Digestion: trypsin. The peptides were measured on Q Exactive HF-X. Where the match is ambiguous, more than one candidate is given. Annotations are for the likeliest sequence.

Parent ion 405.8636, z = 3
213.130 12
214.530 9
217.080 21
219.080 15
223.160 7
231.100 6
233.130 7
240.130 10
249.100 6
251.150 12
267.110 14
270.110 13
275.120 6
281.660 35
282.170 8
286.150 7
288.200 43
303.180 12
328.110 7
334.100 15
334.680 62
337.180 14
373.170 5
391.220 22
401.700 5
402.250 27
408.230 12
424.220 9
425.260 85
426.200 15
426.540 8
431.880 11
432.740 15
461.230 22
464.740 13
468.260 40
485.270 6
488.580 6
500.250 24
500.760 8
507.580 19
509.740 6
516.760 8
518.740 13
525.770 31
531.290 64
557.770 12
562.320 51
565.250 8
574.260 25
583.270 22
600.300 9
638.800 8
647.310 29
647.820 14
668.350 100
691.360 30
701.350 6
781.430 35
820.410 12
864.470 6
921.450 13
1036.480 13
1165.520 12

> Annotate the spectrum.
303.18: y2 +QR; 402.25: y3 +V; 531.29: y4 +E; 668.35: y5 +H; 334.68: y5^2; 781.43: y6 +I; 391.22: y6^2; 464.74: y7^2 +M[Oxidation]; 500.25: y8^2 +A; 557.77: y9^2 +D; 217.08: b2 +TD; 286.15: y2-NH3; 864.47: y7-CH4SO; 432.74: y7-CH4SO^2; 468.26: y8-CH4SO^2; 525.77: y9-CH4SO^2; 270.11: b3-H2O

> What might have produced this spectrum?
TDAM[Oxidation]IHEVQR (99%)